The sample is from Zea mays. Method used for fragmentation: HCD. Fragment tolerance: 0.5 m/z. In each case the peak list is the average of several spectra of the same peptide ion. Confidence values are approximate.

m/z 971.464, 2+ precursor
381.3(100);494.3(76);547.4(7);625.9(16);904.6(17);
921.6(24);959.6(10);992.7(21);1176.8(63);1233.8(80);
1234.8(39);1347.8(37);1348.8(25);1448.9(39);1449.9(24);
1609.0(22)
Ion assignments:
- 381.3: y3
- 921.6: y8
- 992.7: y9
- 1176.8: y11
- 1233.8: y12
- 1347.8: y13
- 1448.9: y14
- 1609.0: y15
- 494.3: b3
- 904.6: y8-17
- 1234.8: y12 isotope
- 1348.8: y13 isotope
- 1449.9: y14 isotope
Candidates, best first:
1. M(+15.99)WC(+57.02)TNGPSAQTLVVYAK: 0.85
2. MW(+15.99)C(+57.02)TNGPSAQTLVVYAK: 0.15
Modified residues: oxidation on M1 and carbamidomethylation on C3 | Formula: C85H132N22O26S2 | Matched intensity: 95% | Bond coverage: 8 of 16